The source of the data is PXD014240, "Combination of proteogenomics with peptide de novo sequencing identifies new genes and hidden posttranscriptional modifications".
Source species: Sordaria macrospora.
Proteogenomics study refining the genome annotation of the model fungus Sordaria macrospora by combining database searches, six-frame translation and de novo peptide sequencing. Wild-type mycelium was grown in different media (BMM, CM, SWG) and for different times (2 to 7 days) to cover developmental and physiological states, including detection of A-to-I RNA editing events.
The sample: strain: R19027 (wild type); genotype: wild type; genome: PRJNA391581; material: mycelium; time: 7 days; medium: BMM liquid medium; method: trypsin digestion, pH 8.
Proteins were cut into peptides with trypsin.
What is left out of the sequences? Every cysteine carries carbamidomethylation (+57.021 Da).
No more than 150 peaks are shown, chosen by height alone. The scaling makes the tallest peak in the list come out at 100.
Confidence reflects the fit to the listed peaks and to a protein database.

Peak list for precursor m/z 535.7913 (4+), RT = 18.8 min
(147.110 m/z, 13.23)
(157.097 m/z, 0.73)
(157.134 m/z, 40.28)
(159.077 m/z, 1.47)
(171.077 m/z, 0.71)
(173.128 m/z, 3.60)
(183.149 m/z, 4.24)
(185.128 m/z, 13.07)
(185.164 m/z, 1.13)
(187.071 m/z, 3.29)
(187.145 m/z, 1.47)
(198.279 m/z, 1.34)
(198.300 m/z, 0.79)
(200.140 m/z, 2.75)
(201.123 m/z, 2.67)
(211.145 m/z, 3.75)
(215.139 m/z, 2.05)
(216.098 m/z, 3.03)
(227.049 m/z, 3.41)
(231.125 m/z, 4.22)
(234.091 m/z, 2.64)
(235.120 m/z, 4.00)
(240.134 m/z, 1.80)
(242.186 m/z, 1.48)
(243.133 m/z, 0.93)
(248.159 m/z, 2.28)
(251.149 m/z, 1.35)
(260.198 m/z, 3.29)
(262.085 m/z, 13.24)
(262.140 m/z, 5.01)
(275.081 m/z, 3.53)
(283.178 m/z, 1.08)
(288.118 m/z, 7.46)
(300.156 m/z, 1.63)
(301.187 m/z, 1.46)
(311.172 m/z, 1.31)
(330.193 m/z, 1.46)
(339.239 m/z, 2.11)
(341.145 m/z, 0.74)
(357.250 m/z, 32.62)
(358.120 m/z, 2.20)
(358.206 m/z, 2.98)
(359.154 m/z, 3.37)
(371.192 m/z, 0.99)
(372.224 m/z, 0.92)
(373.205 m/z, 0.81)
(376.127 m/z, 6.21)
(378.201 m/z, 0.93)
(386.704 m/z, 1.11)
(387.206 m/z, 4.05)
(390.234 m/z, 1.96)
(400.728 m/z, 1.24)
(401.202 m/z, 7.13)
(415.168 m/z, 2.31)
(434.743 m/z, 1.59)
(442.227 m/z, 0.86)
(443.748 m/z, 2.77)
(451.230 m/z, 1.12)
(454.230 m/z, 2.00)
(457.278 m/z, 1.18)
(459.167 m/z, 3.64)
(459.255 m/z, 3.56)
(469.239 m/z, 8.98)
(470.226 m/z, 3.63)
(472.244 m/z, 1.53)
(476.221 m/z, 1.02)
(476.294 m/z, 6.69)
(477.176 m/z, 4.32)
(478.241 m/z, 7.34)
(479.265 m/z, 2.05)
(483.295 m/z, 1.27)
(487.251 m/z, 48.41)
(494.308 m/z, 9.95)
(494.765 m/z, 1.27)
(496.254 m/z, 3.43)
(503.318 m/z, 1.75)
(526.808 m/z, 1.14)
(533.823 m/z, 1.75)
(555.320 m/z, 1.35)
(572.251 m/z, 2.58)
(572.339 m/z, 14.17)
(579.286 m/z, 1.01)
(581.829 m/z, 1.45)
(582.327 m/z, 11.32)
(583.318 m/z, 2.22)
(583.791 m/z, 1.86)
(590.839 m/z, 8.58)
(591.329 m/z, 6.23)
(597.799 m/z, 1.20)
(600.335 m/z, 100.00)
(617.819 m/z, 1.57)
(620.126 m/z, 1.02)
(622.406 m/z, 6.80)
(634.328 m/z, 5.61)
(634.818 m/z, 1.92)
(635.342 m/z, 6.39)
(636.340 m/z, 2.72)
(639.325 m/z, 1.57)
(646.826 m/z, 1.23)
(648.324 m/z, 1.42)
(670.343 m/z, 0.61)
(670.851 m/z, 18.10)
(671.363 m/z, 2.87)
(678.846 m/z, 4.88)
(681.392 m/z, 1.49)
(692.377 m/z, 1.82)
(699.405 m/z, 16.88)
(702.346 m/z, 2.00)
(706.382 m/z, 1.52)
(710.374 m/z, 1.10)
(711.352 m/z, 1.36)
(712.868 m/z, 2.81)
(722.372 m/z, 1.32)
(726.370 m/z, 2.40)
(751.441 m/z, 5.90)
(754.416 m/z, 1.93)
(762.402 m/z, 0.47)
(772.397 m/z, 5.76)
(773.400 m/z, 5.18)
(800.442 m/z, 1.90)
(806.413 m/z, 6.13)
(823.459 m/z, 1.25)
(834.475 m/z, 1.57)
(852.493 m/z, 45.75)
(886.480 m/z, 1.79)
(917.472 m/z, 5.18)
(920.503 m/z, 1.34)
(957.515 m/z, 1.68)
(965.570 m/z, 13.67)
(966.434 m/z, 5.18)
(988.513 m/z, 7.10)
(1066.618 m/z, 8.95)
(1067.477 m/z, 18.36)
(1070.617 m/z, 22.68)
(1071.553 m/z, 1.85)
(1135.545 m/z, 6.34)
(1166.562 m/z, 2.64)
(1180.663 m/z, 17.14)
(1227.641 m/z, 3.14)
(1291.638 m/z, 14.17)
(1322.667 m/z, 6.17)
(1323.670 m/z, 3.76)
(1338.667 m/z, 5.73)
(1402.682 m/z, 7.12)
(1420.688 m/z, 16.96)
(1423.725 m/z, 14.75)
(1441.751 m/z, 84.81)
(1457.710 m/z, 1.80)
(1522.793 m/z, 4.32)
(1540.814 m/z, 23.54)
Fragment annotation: 260.198 [y2 +LK], 357.250 [y3 +P], 494.308 [y4 +H], 622.406 [y5 +K], 751.441 [y6 +E], 251.149 [y6^3], 852.493 [y7 +T], 965.570 [y8 +I], 483.295 [y8^2], 1066.618 [y9 +T], 533.823 [y9^2], 1180.663 [y10 +N], 590.839 [y10^2], 670.851 [y11^2 +C], 1441.751 [y12 +T], 1540.814 [y13 +V], 671.363 [y18^3], 200.140 [b2 +KA], 301.187 [b3 +T], 358.206 [b4 +G], 487.251 [b5 +E], 600.335 [b6 +I], 699.405 [b7 +V], 800.442 [b8 +T], 400.728 [b8^2], 242.186 [y2-H2O], 339.239 [y3-H2O], 834.475 [y7-H2O], 581.829 [y10-H2O^2], 1322.667 [y11-H2O], 1423.725 [y12-H2O], 712.868 [y12-NH3^2], 1522.793 [y13-H2O], 762.402 [y13-NH3^2], 283.178 [b3-H2O], 469.239 [b5-H2O], 470.226 [b5-NH3], 235.120 [b5-H2O^2], 582.327 [b6-H2O], 583.318 [b6-NH3], 681.392 [b7-H2O], 579.286 [b11-H2O^2], 988.513 [b18-H2O^2], 459.255 [a5], 572.339 [a6], 159.077 [internal TG], 173.128 [internal VT-CO], 183.149 [internal PL-CO], 187.071 [internal GE], 187.145 [internal TI-CO], 201.123 [internal VT], 211.145 [internal PL], 215.139 [internal TI], 216.098 [internal NT], 234.091 [internal TC-CO], 243.133 [internal EI], 262.085 [internal TC], 275.081 [internal CN], 288.118 [internal TGE], 300.156 [internal GEI], 358.120 [internal TCN-H2O], 359.154 [internal ATGE], 376.127 [internal TCN], 401.202 [internal TGEI], 477.176 [internal TCNT], 496.254 [internal TEKH], 1323.670 [y11-H2O 13C]
Rank 1: KATGEIVTCNTITEKHPLK - confident, 99%
Mods: only the fixed ones
Chemical formula: C92H158N26O30S
Calculated mass: 2139.1358 Da
Precursor mass error: +0.1 ppm
Intensity explained: 66%
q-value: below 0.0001
Protein: 60S ribosomal protein L20 (SMACR_04642, A0A8S8ZD50)
Location: 27-45
Neutral mass: 2139.136 Da